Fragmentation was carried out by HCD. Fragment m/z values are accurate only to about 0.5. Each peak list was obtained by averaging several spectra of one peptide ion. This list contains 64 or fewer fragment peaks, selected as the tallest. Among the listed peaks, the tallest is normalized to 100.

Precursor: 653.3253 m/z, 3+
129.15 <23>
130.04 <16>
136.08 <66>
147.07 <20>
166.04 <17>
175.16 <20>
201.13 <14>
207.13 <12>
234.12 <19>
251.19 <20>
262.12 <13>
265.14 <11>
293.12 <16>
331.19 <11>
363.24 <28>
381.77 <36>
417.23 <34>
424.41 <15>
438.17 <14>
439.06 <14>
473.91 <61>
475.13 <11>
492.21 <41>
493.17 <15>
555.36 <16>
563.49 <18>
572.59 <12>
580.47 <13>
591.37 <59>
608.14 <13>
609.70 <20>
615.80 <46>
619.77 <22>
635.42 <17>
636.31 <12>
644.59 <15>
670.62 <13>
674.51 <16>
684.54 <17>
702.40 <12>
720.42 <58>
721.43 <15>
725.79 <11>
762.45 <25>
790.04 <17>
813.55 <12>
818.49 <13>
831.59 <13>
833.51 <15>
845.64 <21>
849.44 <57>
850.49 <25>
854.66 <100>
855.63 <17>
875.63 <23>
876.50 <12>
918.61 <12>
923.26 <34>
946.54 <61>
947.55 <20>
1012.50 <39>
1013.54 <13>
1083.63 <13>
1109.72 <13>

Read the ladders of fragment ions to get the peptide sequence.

The precursor at m/z 653.3253, charge 3+, has a neutral mass of 1956.954 Da.

y-ion series, C-terminus onward, starting at 19.018 (water plus a proton):
y1 175.16: +156.14 = R
y2 262.12: +86.96 = S
y3 363.24: +101.12 = T
y4 492.21: +128.97 = E
y5 591.37: +99.16 = V
y6 720.42: +129.05 = E
y7 849.44: +129.02 = E
y8 1012.50: +163.06 = Y
y9 1083.63: +71.13 = A
From: last y ion; to: whole peptide (MH+); difference: 874.33 = an unread stretch

The b series goes from the N-terminus, and its starting value is a proton (1.007):
b2 251.19: +250.18 = tentatively C + F, or C + M(+15.99), or H + L/I, or S + Y, order unknown
b? 762.45: +511.26 = an unread stretch
b? 875.63: +113.18 = L/I
b? 946.54: +70.91 = A
b? 1109.72: +163.18 = Y

What the steps support is <250.18><511.26>LAYEEVETSR; they leave the rest open. Leu and Ile weigh the same, so both are written L.

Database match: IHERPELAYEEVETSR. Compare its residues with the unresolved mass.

The gap of 250.18 is IH, calculated 250.143.
The gap of 511.26 is ERPE, calculated 511.239.
The whole peptide comes to 1956.954 Da, against 1956.954 measured.

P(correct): 0.99
Interpreted peaks:
| m/z | ion |
|---|---|
| 136.08 | imm. Y |
| 175.16 | y1 |
| 251.19 | b2 |
| 262.12 | y2 |
| 363.24 | y3 |
| 381.77 | b6^2 |
| 473.91 | b8^2 |
| 492.21 | y4 |
| 493.17 | y4+i |
| 555.36 | b9^2 |
| 591.37 | y5 |
| 615.80 | y15^3 |
| 619.77 | b10^2 |
| 684.54 | b11^2 |
| 702.40 | y6-H2O |
| 720.42 | y6 |
| 721.43 | y6+i |
| 762.45 | b6 |
| 845.64 | y14-H2O^2 |
| 849.44 | y7 |
| 850.49 | y7+i |
| 854.66 | y14^2 |
| 875.63 | b7 |
| 876.50 | b7+i |
| 923.26 | y15^2 |
| 946.54 | b8 |
| 947.55 | b8+i |
| 1012.50 | y8 |
| 1013.54 | y8+i |
| 1083.63 | y9 |
| 1109.72 | b9 |